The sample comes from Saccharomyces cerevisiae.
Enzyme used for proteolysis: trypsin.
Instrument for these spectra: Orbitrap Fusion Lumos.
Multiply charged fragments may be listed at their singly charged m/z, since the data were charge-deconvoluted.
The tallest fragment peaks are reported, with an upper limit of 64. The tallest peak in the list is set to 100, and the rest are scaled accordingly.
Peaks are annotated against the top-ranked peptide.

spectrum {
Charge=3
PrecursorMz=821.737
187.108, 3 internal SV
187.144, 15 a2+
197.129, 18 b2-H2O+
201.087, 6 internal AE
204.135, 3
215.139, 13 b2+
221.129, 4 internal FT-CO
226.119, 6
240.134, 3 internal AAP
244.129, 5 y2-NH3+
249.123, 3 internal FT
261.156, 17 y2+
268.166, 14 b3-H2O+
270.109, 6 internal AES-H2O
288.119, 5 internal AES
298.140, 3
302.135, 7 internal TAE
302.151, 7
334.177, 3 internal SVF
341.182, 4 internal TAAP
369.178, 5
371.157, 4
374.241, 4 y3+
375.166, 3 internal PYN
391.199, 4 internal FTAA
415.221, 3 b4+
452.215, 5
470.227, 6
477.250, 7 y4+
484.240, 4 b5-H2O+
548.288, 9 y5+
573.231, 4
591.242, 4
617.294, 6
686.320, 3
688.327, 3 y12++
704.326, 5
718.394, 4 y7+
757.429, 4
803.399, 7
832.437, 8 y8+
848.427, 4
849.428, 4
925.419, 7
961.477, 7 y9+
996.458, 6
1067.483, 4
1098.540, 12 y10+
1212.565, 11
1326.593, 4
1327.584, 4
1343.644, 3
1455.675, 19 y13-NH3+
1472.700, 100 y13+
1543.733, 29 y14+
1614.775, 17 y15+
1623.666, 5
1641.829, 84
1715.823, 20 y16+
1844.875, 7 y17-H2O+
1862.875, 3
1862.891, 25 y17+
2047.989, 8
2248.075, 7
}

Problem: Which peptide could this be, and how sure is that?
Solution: ITAESVFTAAPYNHENGIACINK
Match probability: 0.99

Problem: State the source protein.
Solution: Clathrin heavy chain (CHC1, P22137), residues 304 to 326.

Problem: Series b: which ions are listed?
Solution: b2 and b4.